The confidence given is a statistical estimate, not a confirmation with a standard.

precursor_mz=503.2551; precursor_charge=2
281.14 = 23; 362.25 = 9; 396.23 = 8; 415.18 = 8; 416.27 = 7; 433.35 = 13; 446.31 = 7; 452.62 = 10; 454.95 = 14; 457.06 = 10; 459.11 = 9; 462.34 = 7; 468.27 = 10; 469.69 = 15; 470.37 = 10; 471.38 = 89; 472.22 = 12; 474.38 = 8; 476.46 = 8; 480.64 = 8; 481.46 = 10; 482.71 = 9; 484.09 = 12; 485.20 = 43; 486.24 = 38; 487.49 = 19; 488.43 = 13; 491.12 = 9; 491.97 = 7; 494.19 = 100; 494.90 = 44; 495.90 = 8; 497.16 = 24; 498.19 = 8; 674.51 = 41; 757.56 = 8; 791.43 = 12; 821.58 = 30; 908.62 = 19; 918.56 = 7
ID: PSM(ox)GLAANTK, confident
Modifications: oxidation on M3; Molecular formula: C41H72N12O15S; Monoisotopic mass: 1004.4961 Da; Matched intensity: 30%; Backbone bonds with an ion: 5 of 9; Source protein: Monocarboxylate transporter 1 (Slc16a1, P53986); Position in protein: 307-316; Order taken from the database: G4-A6, N8-K10
Peak labels:
| m/z | ion |
|---|---|
| 362.25 | y3 |
| 433.35 | y4 |
| 454.95 | y9^2+ |
| 494.19 | parent-H2O^2+ |
| 674.51 | y7 |
| 821.58 | y8 |
| 908.62 | y9 |

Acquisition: The sample analysed here came from Mus musculus. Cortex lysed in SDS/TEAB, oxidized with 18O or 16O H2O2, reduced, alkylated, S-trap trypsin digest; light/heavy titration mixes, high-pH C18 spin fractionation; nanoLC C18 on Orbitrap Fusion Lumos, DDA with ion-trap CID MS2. Sample conditions: strain: C57BL/6; material: brain cortex. Protein digestion was performed with trypsin. How were the spectra acquired? On Orbitrap Fusion Lumos, using CID. Low-resolution MS/MS; allow 0.5 m/z on fragment masses.